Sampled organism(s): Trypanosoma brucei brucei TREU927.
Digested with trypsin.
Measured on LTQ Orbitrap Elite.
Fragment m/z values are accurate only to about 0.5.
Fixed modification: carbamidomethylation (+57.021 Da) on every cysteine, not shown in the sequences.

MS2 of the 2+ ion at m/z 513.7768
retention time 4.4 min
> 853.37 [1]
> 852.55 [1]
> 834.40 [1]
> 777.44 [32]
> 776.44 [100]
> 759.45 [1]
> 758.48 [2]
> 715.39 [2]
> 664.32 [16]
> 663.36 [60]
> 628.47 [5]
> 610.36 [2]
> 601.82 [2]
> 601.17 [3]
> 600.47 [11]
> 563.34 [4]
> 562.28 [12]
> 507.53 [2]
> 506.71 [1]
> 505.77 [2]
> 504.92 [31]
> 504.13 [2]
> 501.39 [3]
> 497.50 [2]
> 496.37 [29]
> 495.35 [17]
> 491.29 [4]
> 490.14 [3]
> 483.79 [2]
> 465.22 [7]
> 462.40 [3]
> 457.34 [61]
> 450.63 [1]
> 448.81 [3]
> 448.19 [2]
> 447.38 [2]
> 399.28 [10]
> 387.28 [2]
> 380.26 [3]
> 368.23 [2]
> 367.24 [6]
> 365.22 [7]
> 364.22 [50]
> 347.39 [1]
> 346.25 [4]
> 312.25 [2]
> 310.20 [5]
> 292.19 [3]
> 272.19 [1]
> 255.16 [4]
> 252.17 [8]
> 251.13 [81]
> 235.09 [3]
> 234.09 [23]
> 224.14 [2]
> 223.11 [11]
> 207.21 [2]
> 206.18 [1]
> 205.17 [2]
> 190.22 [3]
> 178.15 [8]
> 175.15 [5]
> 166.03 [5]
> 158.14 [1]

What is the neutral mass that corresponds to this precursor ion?
Subtract 1.00728 from the m/z and multiply the result by 2: 1025.539 Da.

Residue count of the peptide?
Residue count: 8.

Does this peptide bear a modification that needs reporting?
No modifications to list.

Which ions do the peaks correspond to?
y1	175.15
y2	312.25
y3	399.28
y4	562.28
y5	663.36
y6	776.44
y7^2	457.34
b2	251.13
b3	364.22
b4	465.22
b5	628.47
b6	715.39
y6-18	758.48
b3-18	346.25
b5-18	610.36
a2	223.11
a5	600.47
parent-18^2	504.92
b3 iso1	365.22
y4 iso1	563.34
y5 iso1	664.32
y6 iso1	777.44

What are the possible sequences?
LHITYSHR, probability 0.99